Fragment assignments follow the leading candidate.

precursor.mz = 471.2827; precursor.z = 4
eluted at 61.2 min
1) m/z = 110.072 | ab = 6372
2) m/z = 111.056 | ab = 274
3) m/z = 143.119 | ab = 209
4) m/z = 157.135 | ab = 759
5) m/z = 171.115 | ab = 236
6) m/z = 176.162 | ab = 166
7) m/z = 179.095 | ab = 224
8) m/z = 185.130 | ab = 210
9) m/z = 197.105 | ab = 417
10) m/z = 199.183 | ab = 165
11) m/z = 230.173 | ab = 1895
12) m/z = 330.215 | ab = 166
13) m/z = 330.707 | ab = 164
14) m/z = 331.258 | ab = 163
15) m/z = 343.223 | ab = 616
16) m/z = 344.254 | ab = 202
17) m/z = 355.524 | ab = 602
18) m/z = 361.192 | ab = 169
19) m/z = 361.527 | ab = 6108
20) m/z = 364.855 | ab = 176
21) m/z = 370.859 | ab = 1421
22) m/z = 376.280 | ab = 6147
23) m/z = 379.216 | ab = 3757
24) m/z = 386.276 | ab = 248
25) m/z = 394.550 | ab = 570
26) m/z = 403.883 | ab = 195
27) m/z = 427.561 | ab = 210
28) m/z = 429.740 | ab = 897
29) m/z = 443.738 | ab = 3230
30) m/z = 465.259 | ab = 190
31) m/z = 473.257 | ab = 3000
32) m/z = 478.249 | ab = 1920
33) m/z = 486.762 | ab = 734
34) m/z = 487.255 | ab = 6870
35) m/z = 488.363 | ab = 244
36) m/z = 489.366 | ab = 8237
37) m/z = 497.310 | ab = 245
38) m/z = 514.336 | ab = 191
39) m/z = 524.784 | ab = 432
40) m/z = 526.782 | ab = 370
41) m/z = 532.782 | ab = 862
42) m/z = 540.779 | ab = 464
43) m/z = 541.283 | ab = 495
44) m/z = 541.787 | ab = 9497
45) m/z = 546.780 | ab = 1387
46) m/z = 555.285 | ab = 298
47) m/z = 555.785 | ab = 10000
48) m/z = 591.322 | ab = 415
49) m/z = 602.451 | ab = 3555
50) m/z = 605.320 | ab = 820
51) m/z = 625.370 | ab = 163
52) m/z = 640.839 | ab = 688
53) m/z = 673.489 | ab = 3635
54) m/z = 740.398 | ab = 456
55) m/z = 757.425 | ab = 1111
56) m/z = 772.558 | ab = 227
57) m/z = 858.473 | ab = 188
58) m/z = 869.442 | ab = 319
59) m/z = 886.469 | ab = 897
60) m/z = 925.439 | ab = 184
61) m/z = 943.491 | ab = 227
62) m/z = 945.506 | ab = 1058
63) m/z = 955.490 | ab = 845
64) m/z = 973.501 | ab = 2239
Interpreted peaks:
b7^2+: 555.785
y2: 489.366
b6^2+: 487.255
immonium H: 110.072
y1: 376.280
b4^2+: 379.216
y4: 673.489
y3: 602.451
b5^2+: 443.738
b6: 973.501
b6-H2O^2+: 478.249
tag ion: 230.173
b7^3+: 370.859
b7-H2O^2+: 546.780
b4: 757.425
a6: 945.506
b5: 886.469
b6-H2O: 955.490
b8^2+: 605.320
internal AI-CO: 157.135
b9^2+: 640.839
b4-NH3: 740.398
b5-NH3: 869.442
b1: 386.276
b2-NH3: 497.310
internal VA: 171.115
y5: 772.558
internal AI: 185.130
b9^3+: 427.561
internal VA-CO: 143.119
b8^3+: 403.883
b2: 514.336
b10^3+: 465.259
a5: 858.473
b3-NH3: 625.370
Suggested sequence: [TMT6plex]-RQQDESHVAILK[TMT6plex], 99%
Elemental formula: C76[13C]8H142N22[15N]2O24 | Precursor mass error: +9.5 ppm | Explained intensity: 71% | Order not fixed by the main ion series: Q3-D4

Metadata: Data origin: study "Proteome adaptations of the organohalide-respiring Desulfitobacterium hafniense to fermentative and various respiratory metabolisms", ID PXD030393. In terms of species, the sample is from Desulfitobacterium hafniense DCB-2. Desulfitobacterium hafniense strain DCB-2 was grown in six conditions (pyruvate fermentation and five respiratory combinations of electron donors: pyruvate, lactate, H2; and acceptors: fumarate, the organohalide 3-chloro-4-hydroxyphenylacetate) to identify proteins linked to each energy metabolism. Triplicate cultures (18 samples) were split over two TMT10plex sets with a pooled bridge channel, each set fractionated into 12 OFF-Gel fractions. Digest: trypsin. Which instrument and fragmentation? Orbitrap Fusion Lumos and HCD.